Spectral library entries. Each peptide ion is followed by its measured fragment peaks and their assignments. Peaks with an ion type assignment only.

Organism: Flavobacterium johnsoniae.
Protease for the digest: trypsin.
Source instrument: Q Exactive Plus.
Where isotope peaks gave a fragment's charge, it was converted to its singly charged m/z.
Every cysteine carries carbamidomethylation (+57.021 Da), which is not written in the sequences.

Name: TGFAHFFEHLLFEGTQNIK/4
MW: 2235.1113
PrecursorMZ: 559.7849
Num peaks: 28
159.076 87 b2
239.114 45 int. EH-CO
249.124 54 int. FE-CO
260.198 58 y2
267.108 43 int. EH
277.119 71 int. FE
356.170 52 int. FAH
374.240 74 y3
485.273 101 y4-NH3
502.298 70 y4
603.341 141 y5
642.357 97 y6-H2O
660.368 378 y6
772.382 47 y7-NH3
789.406 256 y7
918.464 89 y8-H2O
919.448 122 y8-NH3
936.479 195 y8
1031.557 68 y9-H2O
1046.484 276 a9
1049.562 115 y9
1056.473 154 b9-H2O
1074.480 999 b9
1159.564 199 a10
1169.557 96 b10-H2O
1187.563 571 b10
1272.649 45 a11
1300.649 200 b11
Chance of being right: 0.99

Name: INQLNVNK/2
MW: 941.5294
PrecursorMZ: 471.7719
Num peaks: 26
72.081 383 imm V
84.045 268 imm Q-NH3
84.081 401 imm K-NH3
86.097 407 imm L/I
87.056 106 imm N
101.071 490 imm Q
129.102 999 y1-H2O
130.086 210 y1-NH3
147.113 419 y1
200.139 337 a2
210.124 94 b2-H2O
211.108 58 b2-NH3
228.134 154 b2
244.130 143 y2-NH3
261.156 509 y2
338.181 70 b3-H2O
339.168 115 b3-NH3
356.197 156 b3
360.223 198 y3
565.312 134 b5-H2O
566.297 72 b5-NH3
587.353 324 y5
664.372 143 b6-H2O
698.383 145 y6-NH3
715.409 243 y6
778.419 71 b7-H2O
Chance of being right: 0.99

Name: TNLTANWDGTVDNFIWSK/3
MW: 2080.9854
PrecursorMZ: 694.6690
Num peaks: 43
147.113 145 y1
159.092 508 imm W
188.103 46 a2
198.087 45 b2-H2O
199.071 56 b2-NH3
200.140 46 int. NL-CO
215.139 93 int. LT
216.098 793 b2
216.134 69 y2-H2O
228.134 52 int. NL
230.076 118 int. DN
234.145 363 y2
273.134 64 int. NW-CO
287.134 60 int. TAN
301.128 70 int. NW
311.173 40 b3-H2O
329.147 42 int. VDN
329.182 157 b3
375.203 67 int. NFI
377.145 183 int. DNF
412.216 52 b4-H2O
413.205 58 b4-NH3
416.158 60 int. NWD
420.224 904 y3
430.230 86 b4
483.254 112 b5-H2O
490.232 137 int. DNFI
501.269 44 b5
533.309 351 y4
597.299 50 b6-H2O
598.287 80 b6-NH3
615.307 109 b6
680.379 167 y5
784.361 64 b7-NH3
794.417 329 y6
801.390 70 b7
909.446 999 y7
1008.515 352 y8
1109.557 88 y9
1148.571 137 y10-H2O
1166.589 264 y10
1263.592 193 y11-H2O
1281.609 143 y11
Chance of being right: 0.99

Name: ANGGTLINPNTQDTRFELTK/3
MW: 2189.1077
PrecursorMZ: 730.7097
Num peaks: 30
169.060 63 b2-NH3
186.087 74 b2
199.180 28 int. LI-CO
212.103 42 int. NP
215.139 74 int. TL
226.081 22 b3-NH3
227.175 26 int. LI
243.109 36 b3
243.133 46 int. EL
248.161 65 y2
283.102 36 b4-NH3
329.183 35 int. GGTL
361.245 37 y3
383.169 25 b5-H2O
384.149 45 b5-NH3
497.238 28 b6-NH3
556.232 23 int. PNTQD
773.393 26 y13-H2O++
894.508 47 y7
945.985 22 y16++
994.514 29 y18-NH3++
1009.518 29 y8
1352.686 91 y11
1431.717 66 y12-H2O
1449.735 999 y12
1546.748 82 y13-NH3
1563.771 560 y13
1676.856 255 y14
1789.947 191 y15
2005.028 74 y18
Chance of being right: 0.98